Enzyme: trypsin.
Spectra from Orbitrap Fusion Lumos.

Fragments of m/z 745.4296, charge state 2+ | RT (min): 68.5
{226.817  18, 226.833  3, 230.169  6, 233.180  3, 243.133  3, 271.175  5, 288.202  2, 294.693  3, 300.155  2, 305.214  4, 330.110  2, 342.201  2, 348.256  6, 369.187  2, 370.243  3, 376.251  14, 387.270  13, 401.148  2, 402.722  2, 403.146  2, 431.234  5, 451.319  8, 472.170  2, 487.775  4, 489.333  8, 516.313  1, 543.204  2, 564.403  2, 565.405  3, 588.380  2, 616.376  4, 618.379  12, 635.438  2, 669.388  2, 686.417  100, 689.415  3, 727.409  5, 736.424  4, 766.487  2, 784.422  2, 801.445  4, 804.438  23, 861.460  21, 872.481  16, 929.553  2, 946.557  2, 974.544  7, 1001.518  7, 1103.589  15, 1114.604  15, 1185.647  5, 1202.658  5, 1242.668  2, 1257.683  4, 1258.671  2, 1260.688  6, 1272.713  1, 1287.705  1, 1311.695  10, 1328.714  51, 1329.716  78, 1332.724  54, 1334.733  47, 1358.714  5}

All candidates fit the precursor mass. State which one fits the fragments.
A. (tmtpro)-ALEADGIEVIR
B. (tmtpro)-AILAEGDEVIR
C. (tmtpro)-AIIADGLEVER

A, namely (tmtpro)-ALEADGIEVIR. Matched b and y ions by option: 17 for A, 10 for B and 4 for C.

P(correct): 0.99
Peaks accounted for: int(LE) (243.133) | y(2)-NH3 (271.175) | y(2) (288.202) | int(GIE) (300.155) | tag ion (305.214) | int(IEV) (342.201) | a(1) (348.256) | y(3)-NH3 (370.243) | b(1) (376.251) | y(3) (387.270) | b(2) (489.333) | y(4) (516.313) | b(3) (618.379) | y(6)-NH3 (669.388) | y(6) (686.417) | b(4) (689.415) | prec-H2O++ (736.424) | y(7)-NH3 (784.422) | y(7) (801.445) | b(5) (804.438) | b(6) (861.460) | y(8) (872.481) | b(7) (974.544) | y(9) (1001.518) | b(8) (1103.589) | y(10) (1114.604) | b(9) (1202.658)